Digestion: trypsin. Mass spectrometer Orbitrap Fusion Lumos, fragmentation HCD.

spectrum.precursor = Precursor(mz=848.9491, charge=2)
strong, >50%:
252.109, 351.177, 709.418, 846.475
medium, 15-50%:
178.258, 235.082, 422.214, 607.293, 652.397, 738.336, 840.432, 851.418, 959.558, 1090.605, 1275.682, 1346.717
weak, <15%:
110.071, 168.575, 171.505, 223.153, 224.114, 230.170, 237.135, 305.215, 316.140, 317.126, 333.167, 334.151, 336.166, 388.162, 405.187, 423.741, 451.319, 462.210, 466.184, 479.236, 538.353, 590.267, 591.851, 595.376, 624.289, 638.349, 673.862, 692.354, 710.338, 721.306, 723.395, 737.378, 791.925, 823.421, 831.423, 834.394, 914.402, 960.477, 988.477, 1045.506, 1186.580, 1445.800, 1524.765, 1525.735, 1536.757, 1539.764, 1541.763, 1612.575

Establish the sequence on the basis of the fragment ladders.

The uncharged mass of the precursor at m/z 848.9491 (2+) is 1695.884 Da.

y series, C-terminal residue first, counted from water plus a proton (19.018):
y1 451.319: +432.301 = K(+304.21)
y2 538.353: +87.034 = S
y3 595.376: +57.023 = G
y4 652.397: +57.021 = G
y5 709.418: +57.021 = G
y6 846.475: +137.057 = H
y7 959.558: +113.083 = L/I
y8 1090.605: +131.047 = M
y10 1275.682: +185.077 = a gap consistent with A + N, or G + Q
y11 1346.717: +71.035 = A
y12 1445.800: +99.083 = V
From the last y ion to the whole peptide (MH+): 251.09 = a gap consistent with H + N

b series, read from the N-terminus, starting from a proton (1.007):
b2 252.109: +251.102 = a gap consistent with H + N
b3 351.177: +99.068 = V
b4 422.214: +71.037 = A
b5 479.236: +57.022 = G
b6 607.293: +128.057 = Q
b7 738.336: +131.043 = M
b8 851.418: +113.082 = L/I
b9 988.477: +137.059 = H
b10 1045.506: +57.029 = G

These steps get as far as [251.102]VAGQMLHGGGSK[+304.2071], leaving the gaps open. L = Leu or Ile.

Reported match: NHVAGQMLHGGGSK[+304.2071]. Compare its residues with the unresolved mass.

- NH: calculated 251.102, observed 251.102
Whole peptide: calculated 1695.880 Da, measured 1695.884.

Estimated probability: 0.99
Explained peaks: 252.109 is b2, 709.418 is y5, 351.177 is b3, 846.475 is y6, 235.082 is b2-17, 607.293 is b6, 738.336 is b7, 851.418 is b8, 652.397 is y4, 1346.717 is y11, 1275.682 is y10, 959.558 is y7, 422.214 is b4, 840.432 is parent-17^2+, 1090.605 is y8, 723.395 is y12^2+, 988.477 is b9, 451.319 is y1, 673.862 is y11^2+, 791.925 is y13^2+, 595.376 is y3, 333.167 is b3-18, 479.236 is b5, 834.394 is b8-17, 721.306 is b7-17, 334.151 is b3-17, 823.421 is a8, 1045.506 is b10, 110.071 is immonium H, 590.267 is b6-17, 405.187 is b4-17, 224.114 is a2, 638.349 is y10^2+, 710.338 is a7, 960.477 is a9, 1445.800 is y12, 538.353 is y2, 317.126 is int(GQM), 305.215 is whole tag, 237.135 is int(HV), 462.210 is b5-17, 388.162 is int(AGQM)